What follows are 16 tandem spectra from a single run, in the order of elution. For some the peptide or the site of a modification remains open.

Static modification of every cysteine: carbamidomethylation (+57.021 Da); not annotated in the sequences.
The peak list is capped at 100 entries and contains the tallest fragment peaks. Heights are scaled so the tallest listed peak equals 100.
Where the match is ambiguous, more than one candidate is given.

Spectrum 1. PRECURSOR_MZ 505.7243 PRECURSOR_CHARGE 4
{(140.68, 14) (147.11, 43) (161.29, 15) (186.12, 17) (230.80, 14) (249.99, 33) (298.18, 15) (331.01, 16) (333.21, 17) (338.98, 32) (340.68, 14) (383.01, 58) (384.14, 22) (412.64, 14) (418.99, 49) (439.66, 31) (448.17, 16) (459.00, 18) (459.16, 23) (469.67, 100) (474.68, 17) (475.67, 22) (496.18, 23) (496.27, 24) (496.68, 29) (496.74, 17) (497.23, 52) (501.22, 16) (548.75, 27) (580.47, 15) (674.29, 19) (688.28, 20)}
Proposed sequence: no reliable match

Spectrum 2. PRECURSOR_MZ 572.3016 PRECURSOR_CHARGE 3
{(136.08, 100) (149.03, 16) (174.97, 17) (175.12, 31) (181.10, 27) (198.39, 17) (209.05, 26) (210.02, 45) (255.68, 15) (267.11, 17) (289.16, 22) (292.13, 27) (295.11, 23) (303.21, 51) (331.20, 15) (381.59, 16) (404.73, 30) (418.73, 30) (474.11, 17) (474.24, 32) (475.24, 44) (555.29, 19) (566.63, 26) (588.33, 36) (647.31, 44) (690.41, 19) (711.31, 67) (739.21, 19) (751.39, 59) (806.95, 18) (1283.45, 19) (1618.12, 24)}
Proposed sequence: VSNRKNHQYLWGGR (strong, 90%)
Mass error: +1.0 ppm
Share of listed intensity explained: 42%
Stretches of unproven order: V1-H7
Fragment assignments: 136.08 is imm. Y; 175.12 is y1; 289.16 is y3; 292.13 is internal QY; 418.73 is b7²⁺; 474.24 is b8-NH3²⁺; 475.24 is y4; 566.63 is prec-NH3³⁺; 588.33 is y5; 751.39 is y6

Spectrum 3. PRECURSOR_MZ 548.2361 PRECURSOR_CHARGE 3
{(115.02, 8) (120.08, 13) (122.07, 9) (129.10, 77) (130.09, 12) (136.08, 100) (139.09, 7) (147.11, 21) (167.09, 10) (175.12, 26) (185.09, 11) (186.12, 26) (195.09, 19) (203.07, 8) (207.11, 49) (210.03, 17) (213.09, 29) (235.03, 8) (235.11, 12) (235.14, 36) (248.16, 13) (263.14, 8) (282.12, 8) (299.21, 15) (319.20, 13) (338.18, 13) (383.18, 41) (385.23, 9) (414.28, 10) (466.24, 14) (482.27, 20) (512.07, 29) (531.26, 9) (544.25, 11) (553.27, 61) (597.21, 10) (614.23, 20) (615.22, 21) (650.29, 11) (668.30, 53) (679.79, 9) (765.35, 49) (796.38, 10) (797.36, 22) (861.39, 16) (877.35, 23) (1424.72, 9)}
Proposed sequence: unidentified

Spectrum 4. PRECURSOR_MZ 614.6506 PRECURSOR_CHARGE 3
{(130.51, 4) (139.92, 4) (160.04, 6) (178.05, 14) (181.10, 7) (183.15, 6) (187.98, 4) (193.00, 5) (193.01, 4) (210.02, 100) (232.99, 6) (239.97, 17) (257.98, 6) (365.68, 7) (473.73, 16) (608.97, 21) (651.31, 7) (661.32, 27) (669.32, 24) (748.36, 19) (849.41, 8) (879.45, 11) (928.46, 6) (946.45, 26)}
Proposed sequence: unknown

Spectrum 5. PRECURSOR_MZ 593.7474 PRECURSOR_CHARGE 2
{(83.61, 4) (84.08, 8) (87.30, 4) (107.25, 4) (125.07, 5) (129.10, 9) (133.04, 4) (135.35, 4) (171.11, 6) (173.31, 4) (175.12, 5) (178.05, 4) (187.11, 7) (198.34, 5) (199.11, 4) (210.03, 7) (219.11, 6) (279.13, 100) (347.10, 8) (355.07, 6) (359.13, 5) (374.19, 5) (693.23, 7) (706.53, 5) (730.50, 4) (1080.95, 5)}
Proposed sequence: no confident match

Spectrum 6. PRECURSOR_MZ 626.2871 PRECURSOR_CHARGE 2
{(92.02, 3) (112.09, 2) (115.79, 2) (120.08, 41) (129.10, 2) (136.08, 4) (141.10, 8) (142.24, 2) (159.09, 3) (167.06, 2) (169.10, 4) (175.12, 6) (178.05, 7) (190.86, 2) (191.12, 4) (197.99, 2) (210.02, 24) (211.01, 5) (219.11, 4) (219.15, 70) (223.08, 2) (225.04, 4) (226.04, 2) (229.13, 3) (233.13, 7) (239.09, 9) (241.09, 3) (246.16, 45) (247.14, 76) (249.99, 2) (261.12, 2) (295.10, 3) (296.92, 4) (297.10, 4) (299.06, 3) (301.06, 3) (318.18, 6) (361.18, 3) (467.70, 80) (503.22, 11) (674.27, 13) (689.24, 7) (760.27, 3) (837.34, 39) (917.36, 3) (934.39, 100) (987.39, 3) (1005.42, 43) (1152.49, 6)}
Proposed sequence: VFPMSEGEEAR (very weak, 25%) or another sequence or form (moderate, 75%)
Fragment assignments: 112.09 is imm. R-NH3; 120.08 is imm. F; 175.12 is y1; 219.15 is a2; 229.13 is y2-NH3; 246.16 is y2; 247.14 is b2; 503.22 is y9²⁺; 1005.42 is y9; 1152.49 is y10

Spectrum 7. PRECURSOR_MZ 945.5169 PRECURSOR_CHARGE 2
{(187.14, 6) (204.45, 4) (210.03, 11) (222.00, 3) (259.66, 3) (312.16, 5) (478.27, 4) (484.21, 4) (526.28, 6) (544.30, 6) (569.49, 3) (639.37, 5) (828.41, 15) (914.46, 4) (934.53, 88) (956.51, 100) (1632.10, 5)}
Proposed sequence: no confident match

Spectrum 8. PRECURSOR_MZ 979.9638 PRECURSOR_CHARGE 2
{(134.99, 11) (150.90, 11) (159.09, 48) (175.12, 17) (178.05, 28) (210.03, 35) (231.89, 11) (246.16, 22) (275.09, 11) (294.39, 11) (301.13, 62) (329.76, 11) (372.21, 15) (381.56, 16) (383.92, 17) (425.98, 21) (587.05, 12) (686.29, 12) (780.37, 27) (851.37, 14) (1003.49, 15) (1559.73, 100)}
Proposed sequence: GGWVPASSDVEGLQQSDAR (strong, 90%)
Mass error: +0.0 ppm
Share of listed intensity explained: 55%
Source protein: Putative RNA-binding protein (C3747_2g192, A0A2V2W482)
Stretches of unproven order: G1-W3, P5-V10, E11-D17
Fragment assignments: 159.09 is imm. W; 175.12 is y1; 246.16 is y2; 301.13 is b3; 780.37 is y15²⁺; 1003.49 is y9; 1559.73 is y15

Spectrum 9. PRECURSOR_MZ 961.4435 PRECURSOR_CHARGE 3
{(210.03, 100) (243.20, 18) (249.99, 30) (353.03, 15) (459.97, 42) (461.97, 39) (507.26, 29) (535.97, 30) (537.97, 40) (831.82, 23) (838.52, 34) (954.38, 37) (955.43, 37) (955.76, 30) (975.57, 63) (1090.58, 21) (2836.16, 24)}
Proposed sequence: no confident match

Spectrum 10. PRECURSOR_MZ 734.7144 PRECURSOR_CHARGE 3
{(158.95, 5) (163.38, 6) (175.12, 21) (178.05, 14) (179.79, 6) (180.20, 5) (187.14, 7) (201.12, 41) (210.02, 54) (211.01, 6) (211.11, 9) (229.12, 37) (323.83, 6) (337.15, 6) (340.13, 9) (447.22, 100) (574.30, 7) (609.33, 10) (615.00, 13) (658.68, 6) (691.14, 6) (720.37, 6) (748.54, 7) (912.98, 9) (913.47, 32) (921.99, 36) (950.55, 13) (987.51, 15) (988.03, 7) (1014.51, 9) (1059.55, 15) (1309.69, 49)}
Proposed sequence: EVMPGVNRVVLDMGNPYRR (weak, 60%) or another sequence or form (weak, 40%)
Fragment assignments: 175.12 is y1; 201.12 is a2; 211.11 is b2-H2O; 229.12 is b2; 447.22 is y7²⁺; 615.00 is y16³⁺; 658.68 is y17³⁺; 912.98 is y16-H2O²⁺; 913.47 is y16-NH3²⁺; 921.99 is y16²⁺; 987.51 is y17²⁺; 1014.51 is b18²⁺; 1309.69 is b12

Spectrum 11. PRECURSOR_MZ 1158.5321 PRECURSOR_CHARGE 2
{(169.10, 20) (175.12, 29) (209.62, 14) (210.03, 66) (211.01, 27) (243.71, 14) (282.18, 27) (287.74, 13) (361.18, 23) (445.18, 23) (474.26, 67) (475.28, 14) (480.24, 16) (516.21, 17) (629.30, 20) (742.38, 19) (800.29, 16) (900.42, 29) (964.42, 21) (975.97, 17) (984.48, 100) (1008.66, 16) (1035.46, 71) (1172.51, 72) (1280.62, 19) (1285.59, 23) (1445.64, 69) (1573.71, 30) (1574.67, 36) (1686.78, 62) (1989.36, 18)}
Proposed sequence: unknown
Part of the spectrum fits: MTDPALLQCLHACNTDIGER/2 at m/z 1158.03, with 175.12 is y1; 361.18 is y3; 445.18 is b4; 516.21 is b5; 629.30 is b6; 742.38 is b7; 964.42 is y8; 1035.46 is y9; 1172.51 is y10; 1280.62 is b11; 1285.59 is y11; 1686.78 is y14

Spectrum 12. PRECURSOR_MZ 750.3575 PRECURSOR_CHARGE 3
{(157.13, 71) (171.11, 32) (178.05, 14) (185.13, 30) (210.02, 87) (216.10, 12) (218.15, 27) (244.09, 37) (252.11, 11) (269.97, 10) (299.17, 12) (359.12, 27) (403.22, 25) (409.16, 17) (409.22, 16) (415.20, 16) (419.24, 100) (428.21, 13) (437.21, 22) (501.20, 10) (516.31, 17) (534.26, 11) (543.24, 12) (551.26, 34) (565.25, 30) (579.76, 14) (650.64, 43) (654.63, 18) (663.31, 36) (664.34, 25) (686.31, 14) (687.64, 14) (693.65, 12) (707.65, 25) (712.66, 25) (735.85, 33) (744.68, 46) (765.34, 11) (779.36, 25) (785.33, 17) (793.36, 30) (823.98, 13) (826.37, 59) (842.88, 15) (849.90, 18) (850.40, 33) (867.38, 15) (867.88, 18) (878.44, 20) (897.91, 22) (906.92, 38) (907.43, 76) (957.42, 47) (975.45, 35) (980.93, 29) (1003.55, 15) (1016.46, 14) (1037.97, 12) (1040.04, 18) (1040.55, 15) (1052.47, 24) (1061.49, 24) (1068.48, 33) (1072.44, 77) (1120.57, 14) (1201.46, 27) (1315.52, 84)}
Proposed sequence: unassigned

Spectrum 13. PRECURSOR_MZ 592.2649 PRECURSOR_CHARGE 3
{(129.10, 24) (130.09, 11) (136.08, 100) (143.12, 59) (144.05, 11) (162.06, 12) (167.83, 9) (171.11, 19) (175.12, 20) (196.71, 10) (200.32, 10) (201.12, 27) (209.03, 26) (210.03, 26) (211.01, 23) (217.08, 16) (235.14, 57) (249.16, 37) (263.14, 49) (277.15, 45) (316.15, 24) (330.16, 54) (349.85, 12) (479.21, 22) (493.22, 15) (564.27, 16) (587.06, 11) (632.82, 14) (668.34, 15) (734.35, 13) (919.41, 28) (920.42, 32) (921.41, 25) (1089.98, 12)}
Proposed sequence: no confident match

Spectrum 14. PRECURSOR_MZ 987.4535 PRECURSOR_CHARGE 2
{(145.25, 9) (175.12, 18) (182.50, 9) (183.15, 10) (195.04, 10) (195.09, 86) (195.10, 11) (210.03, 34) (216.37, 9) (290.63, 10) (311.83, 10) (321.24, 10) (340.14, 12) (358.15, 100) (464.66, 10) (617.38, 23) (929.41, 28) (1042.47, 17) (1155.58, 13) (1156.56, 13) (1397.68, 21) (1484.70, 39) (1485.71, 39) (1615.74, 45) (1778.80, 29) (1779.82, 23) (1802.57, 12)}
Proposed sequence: no peptide assigned

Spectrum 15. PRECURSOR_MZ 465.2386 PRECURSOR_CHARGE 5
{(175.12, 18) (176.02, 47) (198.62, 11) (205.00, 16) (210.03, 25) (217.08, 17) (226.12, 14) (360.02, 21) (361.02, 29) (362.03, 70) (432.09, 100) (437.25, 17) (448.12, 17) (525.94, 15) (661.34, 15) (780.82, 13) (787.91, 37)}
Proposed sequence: CTMLNKPWDRFLVSHYVR (weak, 60%) or another sequence or form (weak, 40%)
Fragment assignments: 175.12 is y1; 437.25 is y3; 661.34 is y5; 787.91 is y12²⁺

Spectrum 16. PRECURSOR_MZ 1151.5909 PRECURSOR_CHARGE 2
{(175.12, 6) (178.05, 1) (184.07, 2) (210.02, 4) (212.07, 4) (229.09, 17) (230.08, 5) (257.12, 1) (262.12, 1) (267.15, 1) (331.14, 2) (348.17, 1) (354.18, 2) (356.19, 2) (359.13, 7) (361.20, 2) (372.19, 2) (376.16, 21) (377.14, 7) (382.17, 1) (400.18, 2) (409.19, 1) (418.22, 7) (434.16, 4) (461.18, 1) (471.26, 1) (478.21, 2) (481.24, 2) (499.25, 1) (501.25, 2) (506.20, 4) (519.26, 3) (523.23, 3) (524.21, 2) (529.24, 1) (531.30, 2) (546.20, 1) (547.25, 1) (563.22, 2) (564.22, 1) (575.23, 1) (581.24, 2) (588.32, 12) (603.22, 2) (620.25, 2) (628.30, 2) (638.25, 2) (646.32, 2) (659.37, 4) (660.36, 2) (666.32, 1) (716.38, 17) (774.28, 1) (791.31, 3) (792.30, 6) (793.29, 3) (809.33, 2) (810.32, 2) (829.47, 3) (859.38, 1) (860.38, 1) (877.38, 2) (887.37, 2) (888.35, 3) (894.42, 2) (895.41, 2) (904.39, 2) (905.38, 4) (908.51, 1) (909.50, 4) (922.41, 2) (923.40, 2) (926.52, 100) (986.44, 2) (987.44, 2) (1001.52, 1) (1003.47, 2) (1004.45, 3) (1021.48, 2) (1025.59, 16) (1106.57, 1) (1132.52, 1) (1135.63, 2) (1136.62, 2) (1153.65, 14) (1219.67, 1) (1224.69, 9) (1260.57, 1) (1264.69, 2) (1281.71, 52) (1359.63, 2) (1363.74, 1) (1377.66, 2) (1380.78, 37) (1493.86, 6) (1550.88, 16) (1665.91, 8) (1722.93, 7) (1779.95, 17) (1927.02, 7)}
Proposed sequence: no peptide assigned

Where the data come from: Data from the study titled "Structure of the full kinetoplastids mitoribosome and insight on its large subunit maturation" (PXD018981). Organisms in this study: Leishmania tarentolae and Trypanosoma cruzi cruzi. Proteins were digested with trypsin. Spectrometer: Q Exactive.